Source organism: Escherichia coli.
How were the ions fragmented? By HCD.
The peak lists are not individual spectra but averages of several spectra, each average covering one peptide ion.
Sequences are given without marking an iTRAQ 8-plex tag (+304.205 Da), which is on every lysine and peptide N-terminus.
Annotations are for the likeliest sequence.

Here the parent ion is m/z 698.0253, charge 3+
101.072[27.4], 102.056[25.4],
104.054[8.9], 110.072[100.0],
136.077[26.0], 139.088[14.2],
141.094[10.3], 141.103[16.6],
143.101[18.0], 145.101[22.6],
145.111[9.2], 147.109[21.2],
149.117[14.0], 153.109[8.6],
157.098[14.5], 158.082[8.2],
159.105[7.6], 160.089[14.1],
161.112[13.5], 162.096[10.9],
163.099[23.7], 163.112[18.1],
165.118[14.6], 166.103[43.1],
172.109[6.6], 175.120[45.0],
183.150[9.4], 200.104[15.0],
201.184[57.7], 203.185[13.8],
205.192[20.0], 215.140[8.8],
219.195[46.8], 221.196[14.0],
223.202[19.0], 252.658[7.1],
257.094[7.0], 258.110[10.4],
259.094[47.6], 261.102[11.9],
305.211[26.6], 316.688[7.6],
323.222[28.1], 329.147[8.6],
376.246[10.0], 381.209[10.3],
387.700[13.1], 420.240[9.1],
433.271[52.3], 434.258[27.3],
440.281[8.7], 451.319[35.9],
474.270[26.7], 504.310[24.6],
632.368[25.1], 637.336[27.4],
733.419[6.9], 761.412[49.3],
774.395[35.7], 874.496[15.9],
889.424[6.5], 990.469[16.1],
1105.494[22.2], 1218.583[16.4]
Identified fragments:
imm H: 110.072
b1: 433.271
b4: 761.412
y1: 175.120
y6: 774.395
y5: 637.336
imm Q: 101.072
y4: 474.270
tag ion: 305.211
imm Y: 136.077
imm E: 102.056
b3: 632.368
b2: 504.310
y9: 1105.494
y10: 1218.583
y8: 990.469
b5: 874.496
y6 2+: 387.700
int AQE: 329.147
a4: 733.419
y7: 889.424
Likeliest peptide: QAQEILDTDHYGLER
Confidence: confident, 99%
Mods: only the fixed ones
Explained intensity: 45%
Bond coverage: 12 of 14
Residues whose order the peaks leave open: G12-E14